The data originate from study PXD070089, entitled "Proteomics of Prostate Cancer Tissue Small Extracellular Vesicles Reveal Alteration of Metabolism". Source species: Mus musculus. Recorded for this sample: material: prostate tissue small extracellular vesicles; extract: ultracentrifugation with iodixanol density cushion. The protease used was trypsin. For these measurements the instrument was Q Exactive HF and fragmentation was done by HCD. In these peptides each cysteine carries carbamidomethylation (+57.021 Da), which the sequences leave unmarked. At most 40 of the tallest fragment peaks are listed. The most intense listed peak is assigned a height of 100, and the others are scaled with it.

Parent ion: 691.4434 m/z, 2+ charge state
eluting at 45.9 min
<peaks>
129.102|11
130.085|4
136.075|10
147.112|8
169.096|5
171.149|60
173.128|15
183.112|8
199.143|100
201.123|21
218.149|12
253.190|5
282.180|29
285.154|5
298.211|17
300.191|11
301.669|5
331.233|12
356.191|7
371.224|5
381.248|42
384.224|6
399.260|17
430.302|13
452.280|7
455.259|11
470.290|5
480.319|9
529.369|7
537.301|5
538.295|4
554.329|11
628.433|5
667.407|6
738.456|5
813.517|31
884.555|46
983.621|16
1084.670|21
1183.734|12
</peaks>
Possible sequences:
#1 VVVTVAGQVVVLAK (firm)
PTMs: none | Molecular formula: C64H116N16O17 | Calculated mass: 1380.8704 Da | Precursor error: +1.3 ppm | Bond coverage: 11 of 13 | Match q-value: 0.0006 | Precursor neutral mass: 1380.872 Da | Stretches of unproven order: G7-Q8
Fragment annotation: y1-H2O at 129.10, y1-NH3 at 130.09, y1 at 147.11, a2 at 171.15, b2 at 199.14, y2-NH3 at 201.12, y2 at 218.15, int(VVT-H2O) at 282.18, int(GQV) at 285.15, b3 at 298.21, int(VVT) at 300.19, y3 at 331.23, int(VAGQ) at 356.19, b4-H2O at 381.25, int(GQVV) at 384.22, b4 at 399.26, y4 at 430.30, b5-H2O at 480.32, y5 at 529.37, y6 at 628.43, y8 at 813.52, y9 at 884.56, y10 at 983.62, y11 at 1084.67, y12 at 1183.73